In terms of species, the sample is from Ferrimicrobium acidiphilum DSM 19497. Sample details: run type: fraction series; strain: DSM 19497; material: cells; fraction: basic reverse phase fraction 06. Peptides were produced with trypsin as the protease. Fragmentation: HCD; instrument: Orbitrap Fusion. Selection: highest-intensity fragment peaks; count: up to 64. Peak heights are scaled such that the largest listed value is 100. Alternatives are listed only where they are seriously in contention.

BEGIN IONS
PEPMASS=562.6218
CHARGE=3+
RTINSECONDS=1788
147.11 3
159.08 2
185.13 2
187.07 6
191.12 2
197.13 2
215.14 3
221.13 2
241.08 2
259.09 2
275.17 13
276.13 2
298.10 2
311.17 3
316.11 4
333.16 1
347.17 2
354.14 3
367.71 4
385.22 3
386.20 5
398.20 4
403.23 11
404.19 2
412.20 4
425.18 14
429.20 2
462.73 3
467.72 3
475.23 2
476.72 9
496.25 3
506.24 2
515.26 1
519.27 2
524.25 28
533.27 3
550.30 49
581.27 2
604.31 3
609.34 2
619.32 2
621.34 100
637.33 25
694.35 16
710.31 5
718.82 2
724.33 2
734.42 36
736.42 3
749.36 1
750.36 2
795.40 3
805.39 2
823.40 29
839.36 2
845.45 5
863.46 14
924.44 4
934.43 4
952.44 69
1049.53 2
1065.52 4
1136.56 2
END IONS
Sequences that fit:
1. TDHAVLGEEIAFQGAK, probability 99%
Chemical formula: C74H116N20O25 | Theoretical neutral mass: 1684.8420 Da | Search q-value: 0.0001 | Neutral mass: 1684.844 Da
Identified fragments: [(147.11, "y1"), (159.08, "int GE-CO"), (185.13, "int IA"), (187.07, "int GE"), (241.08, "int EE-H2O"), (259.09, "int EE"), (275.17, "y3"), (276.13, "int FQ"), (298.10, "int GEE-H2O"), (311.17, "y6²⁺"), (316.11, "int GEE"), (333.16, "int FQG"), (347.17, "int AFQ"), (354.14, "b3"), (367.71, "y7²⁺"), (385.22, "y4-H2O"), (386.20, "y4-NH3"), (403.23, "y4"), (404.19, "int AFQG"), (412.20, "b8²⁺"), (425.18, "b4"), (429.20, "int LGEE"), (467.72, "b9-H2O²⁺"), (476.72, "b9²⁺"), (496.25, "a5"), (506.24, "b5-H2O"), (524.25, "b5"), (533.27, "b10²⁺"), (550.30, "y5"), (604.31, "y6-NH3"), (609.34, "a6"), (619.32, "b6-H2O"), (621.34, "y6"), (637.33, "b6"), (694.35, "b7"), (734.42, "y7"), (795.40, "a8"), (805.39, "b8-H2O"), (823.40, "b8"), (845.45, "y8-H2O"), (863.46, "y8"), (924.44, "a9"), (934.43, "b9-H2O"), (952.44, "b9"), (1049.53, "y10"), (1065.52, "b10"), (1136.56, "b11")]